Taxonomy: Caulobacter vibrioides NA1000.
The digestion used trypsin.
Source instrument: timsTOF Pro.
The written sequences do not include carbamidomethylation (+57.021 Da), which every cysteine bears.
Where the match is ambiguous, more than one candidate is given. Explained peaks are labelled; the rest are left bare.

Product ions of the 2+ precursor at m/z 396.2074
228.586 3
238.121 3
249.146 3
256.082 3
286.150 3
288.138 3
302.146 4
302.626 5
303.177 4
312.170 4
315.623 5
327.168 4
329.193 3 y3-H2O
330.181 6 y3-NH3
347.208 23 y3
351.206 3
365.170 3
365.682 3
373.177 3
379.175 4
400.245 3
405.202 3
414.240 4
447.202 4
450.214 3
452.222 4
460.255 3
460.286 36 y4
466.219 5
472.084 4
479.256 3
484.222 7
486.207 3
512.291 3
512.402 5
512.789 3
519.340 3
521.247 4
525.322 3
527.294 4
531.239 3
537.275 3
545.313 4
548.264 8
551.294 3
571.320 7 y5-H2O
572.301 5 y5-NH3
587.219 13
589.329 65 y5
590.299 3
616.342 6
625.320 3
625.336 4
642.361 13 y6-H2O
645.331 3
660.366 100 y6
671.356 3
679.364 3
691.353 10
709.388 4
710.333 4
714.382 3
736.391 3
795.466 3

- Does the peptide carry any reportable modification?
  No modifications to list.

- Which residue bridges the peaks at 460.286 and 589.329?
  The observed gap, 129.043, agrees with the residue mass of glutamate (E), 129.043.

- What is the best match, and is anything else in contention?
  {"MAEITAR": "98%"}